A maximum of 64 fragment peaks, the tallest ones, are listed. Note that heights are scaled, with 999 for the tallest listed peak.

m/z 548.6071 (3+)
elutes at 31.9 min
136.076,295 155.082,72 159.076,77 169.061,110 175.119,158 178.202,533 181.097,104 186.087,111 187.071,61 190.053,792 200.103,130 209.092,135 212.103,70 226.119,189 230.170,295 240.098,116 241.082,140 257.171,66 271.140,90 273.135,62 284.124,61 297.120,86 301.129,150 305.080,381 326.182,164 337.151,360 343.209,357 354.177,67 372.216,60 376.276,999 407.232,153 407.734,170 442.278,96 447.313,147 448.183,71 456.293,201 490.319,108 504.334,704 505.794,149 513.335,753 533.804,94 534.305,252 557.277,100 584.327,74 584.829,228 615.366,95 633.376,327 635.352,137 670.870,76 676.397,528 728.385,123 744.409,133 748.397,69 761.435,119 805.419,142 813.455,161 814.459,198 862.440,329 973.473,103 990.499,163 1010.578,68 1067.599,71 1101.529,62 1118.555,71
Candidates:
* [Acetyl]-M[Oxidation]DATTGPVHYHK[TMT6plex]	confident
Chemical formula: C69[13C]4H111N18[15N]O22S | Error: +1.1 ppm | Explained intensity: 38% | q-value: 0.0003 | Neutral mass: 1642.799 Da | Order taken from the database: A3-T4, G6-V8
Peak identities: y1 (376.276); y2 (513.335); y2++ (257.171); y3 (676.397); y4 (813.455); y4++ (407.232); y7++ (533.804); y8++ (584.327); b1 (190.053); b2 (305.080); b2-CH4SO (241.082); imm Y (136.076); cleaved tag (230.170)

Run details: This sample is of Mus musculus origin. Sample conditions: run type: fraction series; material: liver; genotype: Hlcs floxed; time: 24 h fasted; tmt mix: eGFP-injected control and iCre-injected Hlcs liver knockout; fraction: 12. Proteins were cut into peptides with trypsin. For these measurements the instrument was Orbitrap Fusion Lumos and fragmentation was done by HCD.